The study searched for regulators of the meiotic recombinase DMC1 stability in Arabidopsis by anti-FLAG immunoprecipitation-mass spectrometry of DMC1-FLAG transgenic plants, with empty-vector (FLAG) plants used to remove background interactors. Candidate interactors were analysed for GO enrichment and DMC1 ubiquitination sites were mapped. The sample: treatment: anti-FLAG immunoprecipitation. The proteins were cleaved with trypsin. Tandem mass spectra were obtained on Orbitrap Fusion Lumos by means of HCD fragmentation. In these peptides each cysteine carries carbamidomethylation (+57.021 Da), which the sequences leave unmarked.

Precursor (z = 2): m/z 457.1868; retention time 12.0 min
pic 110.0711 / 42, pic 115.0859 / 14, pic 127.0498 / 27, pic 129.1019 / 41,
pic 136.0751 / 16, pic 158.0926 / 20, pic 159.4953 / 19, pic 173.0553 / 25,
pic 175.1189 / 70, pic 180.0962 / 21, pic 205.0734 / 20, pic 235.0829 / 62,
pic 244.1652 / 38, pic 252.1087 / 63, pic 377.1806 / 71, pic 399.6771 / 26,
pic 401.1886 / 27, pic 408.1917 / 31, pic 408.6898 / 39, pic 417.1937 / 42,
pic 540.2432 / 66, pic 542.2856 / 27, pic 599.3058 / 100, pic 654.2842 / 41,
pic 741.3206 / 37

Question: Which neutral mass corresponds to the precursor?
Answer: Multiplying (m/z − 1.00728) by 2 gives a neutral mass of 912.359 Da.

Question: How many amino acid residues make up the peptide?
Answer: Number of residues: 8.

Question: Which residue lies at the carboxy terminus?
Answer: Arginine (R)

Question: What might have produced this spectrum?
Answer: GDSNYSDR (confidence 0.99)

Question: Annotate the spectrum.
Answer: 377.18 (y_3+), 175.12 (y_1+), 540.24 (y_4+), 654.28 (y_5+), 741.32 (y_6+), 173.06 (b_2+), 158.09 (y_1-NH3+), 136.08 (immonium Y)

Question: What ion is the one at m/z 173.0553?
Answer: m/z 173.0553 is identified as b_2+, representing the first 2 residues (GD), charge 1+.

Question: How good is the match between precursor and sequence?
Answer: Calculated m/z 457.1859 implies an error of +1.9 ppm.

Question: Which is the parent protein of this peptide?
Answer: F10A5.22 (Q9LQZ9), residues 202 to 209; it is shared, with other genes numbering 3.

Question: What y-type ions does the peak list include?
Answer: y1, y3, y4, y5 and y6.